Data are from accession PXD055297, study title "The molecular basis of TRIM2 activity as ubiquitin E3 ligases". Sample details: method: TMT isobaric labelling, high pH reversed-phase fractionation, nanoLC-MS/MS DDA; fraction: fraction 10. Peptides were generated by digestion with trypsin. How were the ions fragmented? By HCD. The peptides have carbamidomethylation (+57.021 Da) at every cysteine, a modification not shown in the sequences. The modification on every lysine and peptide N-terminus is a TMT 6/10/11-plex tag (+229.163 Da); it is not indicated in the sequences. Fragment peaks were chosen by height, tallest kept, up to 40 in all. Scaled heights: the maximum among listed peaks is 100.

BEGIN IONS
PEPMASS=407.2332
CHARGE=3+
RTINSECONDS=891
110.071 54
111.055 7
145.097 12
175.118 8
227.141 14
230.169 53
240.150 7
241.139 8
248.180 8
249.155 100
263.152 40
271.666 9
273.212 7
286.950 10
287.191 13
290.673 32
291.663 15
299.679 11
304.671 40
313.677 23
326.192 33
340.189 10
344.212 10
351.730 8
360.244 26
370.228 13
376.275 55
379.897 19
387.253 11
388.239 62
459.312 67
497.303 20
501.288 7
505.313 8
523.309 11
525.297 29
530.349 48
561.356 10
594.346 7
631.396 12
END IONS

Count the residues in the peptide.
Peptide length = 7 residues.

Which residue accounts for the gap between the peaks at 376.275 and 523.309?
Between the peaks lies a gap of 147.034, matching methionine (M) with oxidation, for which the residue mass is 147.035.

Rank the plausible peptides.
GTHTAM[Oxidation]K, 99%

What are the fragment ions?
110.071: Imm-H, 230.169: intact tag, 263.152: b3++, 287.191: b1, 304.671: b4-H2O++, 313.677: b4++, 340.189: b5-H2O++, 360.244: a2, 370.228: b2-H2O, 376.275: y1, 388.239: b2, 459.312: y2-CH4SO, 497.303: a3, 523.309: y2, 525.297: b3, 530.349: y3-CH4SO, 594.346: y3, 631.396: y4-CH4SO